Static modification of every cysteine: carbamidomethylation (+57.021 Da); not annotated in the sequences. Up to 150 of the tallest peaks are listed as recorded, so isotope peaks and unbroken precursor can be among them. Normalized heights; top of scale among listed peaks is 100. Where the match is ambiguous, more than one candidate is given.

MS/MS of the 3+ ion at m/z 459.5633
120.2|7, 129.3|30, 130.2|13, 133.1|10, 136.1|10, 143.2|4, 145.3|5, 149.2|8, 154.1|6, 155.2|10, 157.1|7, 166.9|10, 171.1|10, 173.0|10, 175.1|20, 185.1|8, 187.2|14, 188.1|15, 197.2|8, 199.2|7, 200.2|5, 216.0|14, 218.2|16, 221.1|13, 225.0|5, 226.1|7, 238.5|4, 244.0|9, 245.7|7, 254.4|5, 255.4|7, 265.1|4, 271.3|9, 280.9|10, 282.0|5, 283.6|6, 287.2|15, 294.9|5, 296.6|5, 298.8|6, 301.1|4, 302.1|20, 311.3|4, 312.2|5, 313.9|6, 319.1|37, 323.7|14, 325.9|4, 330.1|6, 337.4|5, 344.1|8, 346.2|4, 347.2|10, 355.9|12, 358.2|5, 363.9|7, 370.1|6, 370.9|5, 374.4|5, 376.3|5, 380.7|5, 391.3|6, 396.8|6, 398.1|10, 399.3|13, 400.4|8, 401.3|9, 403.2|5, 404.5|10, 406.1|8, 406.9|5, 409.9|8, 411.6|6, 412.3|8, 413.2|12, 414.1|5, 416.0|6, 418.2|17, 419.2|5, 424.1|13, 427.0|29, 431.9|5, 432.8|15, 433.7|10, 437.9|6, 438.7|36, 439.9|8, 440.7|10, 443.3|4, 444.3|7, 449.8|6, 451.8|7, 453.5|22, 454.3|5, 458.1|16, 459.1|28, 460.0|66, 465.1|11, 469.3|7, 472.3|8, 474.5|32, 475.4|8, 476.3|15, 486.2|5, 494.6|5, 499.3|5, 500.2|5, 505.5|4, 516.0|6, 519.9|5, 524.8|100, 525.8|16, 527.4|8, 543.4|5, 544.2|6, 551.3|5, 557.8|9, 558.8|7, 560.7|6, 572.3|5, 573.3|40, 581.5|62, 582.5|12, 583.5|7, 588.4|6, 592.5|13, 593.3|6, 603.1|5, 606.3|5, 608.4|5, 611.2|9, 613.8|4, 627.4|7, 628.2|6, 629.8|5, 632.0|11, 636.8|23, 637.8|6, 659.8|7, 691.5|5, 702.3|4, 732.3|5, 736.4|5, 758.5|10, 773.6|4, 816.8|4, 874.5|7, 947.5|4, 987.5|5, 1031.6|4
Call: NTLTATEAERDR (almost certain)
Mods: none; Monoisotopic mass: 1375.6692 Da; Precursor mass error: -0.8 ppm; Share of listed intensity explained: 20%; Bonds covered: 7 of 11; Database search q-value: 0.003; Precursor neutral mass: 1375.668 Da
Assigned peaks: 175.1 -> y1 | 323.7 -> y5^2 | 438.7 -> y7^2 | 947.5 -> y8 | 474.5 -> y8^2 | 524.8 -> y9^2 | 581.5 -> y10^2 | 632.0 -> y11^2 | 216.0 -> b2 | 413.2 -> b4-17 | 188.1 -> a2

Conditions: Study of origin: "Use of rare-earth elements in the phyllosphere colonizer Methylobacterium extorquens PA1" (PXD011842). Taxonomy: Methylorubrum extorquens PA1. Sample details: strain: PA1; material: bacterial cells; setting: in planta (Arabidopsis thaliana phyllosphere). Protease used: trypsin. The instrument was Orbitrap Fusion, and the fragmentation method was HCD. Fragment tolerance: 0.5 m/z.